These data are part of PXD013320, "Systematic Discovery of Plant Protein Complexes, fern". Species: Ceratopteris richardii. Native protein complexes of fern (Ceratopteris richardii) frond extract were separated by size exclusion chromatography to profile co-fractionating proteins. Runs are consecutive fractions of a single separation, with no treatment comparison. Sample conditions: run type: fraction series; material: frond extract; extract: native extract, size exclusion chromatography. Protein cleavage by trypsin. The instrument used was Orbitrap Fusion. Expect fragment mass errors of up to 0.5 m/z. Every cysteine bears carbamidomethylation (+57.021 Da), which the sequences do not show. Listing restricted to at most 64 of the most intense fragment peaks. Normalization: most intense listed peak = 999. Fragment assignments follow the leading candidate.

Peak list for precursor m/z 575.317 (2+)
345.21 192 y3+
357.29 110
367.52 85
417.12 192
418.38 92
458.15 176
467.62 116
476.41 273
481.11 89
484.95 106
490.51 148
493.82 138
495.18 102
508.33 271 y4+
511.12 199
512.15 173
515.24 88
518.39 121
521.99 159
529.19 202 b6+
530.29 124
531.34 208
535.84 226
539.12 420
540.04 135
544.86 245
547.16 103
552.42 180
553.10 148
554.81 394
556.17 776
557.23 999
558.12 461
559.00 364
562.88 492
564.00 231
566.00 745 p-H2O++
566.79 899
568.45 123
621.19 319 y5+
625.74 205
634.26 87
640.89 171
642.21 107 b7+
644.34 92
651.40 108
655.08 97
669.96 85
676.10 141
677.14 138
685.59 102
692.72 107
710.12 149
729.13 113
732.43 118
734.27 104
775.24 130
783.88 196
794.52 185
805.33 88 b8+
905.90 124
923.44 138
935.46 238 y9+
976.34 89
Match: VDGSGILYLGR, 98%
Bond coverage: 4 of 10 | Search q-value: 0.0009 | Source protein: Pectinesterase (KP509_16G044000, A0A8T2SYE1)